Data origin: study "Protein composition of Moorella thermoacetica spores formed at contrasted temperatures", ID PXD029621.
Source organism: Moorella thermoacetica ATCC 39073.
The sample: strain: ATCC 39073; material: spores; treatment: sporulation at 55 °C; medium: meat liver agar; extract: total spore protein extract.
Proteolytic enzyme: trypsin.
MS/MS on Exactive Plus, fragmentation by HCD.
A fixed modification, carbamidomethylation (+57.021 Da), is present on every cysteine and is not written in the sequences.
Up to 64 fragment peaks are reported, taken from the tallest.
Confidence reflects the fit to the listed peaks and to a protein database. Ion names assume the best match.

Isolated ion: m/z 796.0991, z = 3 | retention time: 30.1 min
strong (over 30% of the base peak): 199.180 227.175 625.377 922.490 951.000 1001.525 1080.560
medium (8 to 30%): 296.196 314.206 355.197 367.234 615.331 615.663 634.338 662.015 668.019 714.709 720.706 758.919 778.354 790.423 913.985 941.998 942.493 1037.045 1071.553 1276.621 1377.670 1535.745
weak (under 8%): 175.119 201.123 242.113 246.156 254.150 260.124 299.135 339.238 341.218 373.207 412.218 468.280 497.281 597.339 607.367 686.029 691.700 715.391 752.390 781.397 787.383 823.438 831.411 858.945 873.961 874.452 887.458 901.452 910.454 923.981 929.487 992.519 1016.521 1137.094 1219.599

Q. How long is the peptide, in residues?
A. A total of 22 residues.

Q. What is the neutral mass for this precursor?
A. It comes to 2385.275 Da, via (m/z − 1.00728) × 3.

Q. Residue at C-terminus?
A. K = lysine.

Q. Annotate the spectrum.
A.
| m/z | ion |
|---|---|
| 199.180 | a2+ |
| 201.123 | int. LS |
| 227.175 | b2+ |
| 242.113 | int. SAT-H2O |
| 260.124 | int. SAT |
| 296.196 | b3-H2O+ |
| 314.206 | b3+ |
| 341.218 | y3+ |
| 367.234 | b4-H2O+ |
| 373.207 | int. LSAT |
| 468.280 | b5-H2O+ |
| 597.339 | y10++ |
| 625.377 | y5+ |
| 691.700 | y19+++ |
| 720.706 | y20+++ |
| 758.919 | y13++ |
| 790.423 | parent-NH3+++ |
| 823.438 | y14++ |
| 873.961 | y15++ |
| 913.985 | y16-NH3++ |
| 922.490 | y16++ |
| 941.998 | y17-H2O++ |
| 942.493 | y17-NH3++ |
| 951.000 | y17++ |
| 992.519 | y18-H2O++ |
| 1001.525 | y18++ |
| 1037.045 | y19++ |
| 1071.553 | y20-H2O++ |
| 1080.560 | y20++ |
| 1137.094 | y21++ |

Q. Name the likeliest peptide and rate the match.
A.
* LLSATGPTESHVLRPSDQRPPK | firm